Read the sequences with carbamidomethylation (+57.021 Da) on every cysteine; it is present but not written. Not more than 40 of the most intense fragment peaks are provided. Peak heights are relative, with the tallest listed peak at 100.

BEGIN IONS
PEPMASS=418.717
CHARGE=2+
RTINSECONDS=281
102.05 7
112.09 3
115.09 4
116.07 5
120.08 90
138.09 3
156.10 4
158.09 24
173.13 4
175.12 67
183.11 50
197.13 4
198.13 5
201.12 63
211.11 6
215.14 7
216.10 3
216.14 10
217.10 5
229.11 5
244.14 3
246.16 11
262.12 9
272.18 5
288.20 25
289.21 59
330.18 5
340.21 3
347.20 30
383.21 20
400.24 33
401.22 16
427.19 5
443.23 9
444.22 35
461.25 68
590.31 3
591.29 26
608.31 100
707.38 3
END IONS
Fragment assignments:
  175.12 y1 +R
  246.16 y2 +A
  347.20 y3 +T
  461.25 y4 +N
  608.31 y5 +F
  707.38 y6 +V
  229.11 b2 +EV
  158.09 y1-NH3
  330.18 y3-NH3
  443.23 y4-H2O
  444.22 y4-NH3
  590.31 y5-H2O
  211.11 b2-H2O
  102.05 a1
  201.12 a2
  216.10 internal NT
  262.12 internal FN
  112.09 imm(R-NH3)
  120.08 imm(F)
Candidates:
* EVFNTAR | firm
Theoretical neutral mass: 835.4188 Da
Intensity explained: 65%
Bonds covered: 6 of 6
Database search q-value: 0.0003
Neutral mass: 835.419 Da
Order not fixed by the main ion series: none

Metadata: Sample details: material: cells. The protein sample was treated with trypsin for digestion. Instrument for these spectra: Orbitrap Fusion Lumos.